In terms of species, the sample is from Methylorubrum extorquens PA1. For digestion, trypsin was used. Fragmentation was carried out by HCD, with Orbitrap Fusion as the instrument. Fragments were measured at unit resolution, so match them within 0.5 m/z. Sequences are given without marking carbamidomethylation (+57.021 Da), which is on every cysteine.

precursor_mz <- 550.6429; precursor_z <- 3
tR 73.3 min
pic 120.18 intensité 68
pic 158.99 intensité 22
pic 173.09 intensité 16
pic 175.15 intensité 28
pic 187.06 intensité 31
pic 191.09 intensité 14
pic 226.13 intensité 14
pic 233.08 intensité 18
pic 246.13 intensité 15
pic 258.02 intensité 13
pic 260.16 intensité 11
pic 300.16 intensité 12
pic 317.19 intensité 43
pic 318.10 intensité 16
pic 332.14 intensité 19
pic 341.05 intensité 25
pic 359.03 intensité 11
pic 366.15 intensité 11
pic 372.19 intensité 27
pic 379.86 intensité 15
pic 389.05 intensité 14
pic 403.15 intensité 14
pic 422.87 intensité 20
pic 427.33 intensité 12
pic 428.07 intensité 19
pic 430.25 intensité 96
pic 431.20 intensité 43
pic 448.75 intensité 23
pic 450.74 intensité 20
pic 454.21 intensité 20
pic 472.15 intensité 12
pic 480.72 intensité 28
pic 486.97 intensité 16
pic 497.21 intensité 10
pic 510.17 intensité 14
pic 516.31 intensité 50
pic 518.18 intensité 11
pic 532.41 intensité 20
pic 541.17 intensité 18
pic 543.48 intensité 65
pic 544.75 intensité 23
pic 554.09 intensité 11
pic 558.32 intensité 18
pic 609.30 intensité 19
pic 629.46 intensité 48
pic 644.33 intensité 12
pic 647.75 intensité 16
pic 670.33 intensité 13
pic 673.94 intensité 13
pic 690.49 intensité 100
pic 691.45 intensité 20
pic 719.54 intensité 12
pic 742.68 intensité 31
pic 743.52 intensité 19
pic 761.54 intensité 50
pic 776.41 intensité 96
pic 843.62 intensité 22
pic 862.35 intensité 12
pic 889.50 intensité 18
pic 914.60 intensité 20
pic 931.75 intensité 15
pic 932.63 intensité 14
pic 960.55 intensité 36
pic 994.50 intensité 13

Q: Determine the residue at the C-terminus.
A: Residue: arginine (R).

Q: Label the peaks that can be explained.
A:
* 175.15 = y1 +R
* 246.13 = y2 +A
* 317.19 = y3 +A
* 430.25 = y4 +L
* 543.48 = y5 +I
* 690.49 = y6 +F
* 761.54 = y7 +A
* 931.75 = y9 +GL
* 673.94 = y13^2
* 719.54 = b6
* 776.41 = b7 +G
* 389.05 = b7^2
* 889.50 = b8 +L
* 960.55 = b9 +A
* 480.72 = b9^2
* 300.16 = y3-NH3
* 914.60 = y9-NH3
* 379.86 = b7-H2O^2
* 544.75 = precursor-H2O^3
* 120.18 = imm(F)
* 691.45 = y6 M+1

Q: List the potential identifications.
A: FRDTAQGLAFILAAR, confident, 99%